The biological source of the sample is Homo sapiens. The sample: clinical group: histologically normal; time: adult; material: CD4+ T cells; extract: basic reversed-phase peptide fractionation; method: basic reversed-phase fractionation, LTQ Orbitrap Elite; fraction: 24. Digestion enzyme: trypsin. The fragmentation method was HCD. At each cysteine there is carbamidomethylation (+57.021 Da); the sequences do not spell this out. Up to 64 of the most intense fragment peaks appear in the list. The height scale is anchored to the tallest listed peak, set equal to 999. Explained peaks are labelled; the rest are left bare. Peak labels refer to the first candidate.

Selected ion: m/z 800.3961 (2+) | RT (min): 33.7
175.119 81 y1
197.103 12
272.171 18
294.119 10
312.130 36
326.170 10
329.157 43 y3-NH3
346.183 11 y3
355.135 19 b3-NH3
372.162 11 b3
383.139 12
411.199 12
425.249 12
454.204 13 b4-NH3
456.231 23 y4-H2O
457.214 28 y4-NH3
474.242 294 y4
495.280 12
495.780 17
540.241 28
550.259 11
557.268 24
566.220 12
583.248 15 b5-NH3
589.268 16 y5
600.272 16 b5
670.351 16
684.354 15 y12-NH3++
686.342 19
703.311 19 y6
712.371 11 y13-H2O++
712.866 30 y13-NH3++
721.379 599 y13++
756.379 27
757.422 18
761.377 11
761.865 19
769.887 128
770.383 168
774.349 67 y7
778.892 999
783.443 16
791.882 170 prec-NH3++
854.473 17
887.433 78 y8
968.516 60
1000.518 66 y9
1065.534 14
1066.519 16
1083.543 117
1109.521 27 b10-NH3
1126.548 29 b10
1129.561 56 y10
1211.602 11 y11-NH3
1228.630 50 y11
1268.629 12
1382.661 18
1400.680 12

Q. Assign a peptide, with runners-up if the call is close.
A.
- [Carbamyl]-N[Deamidated]GRVEIIANDQGNR [very high, 99%]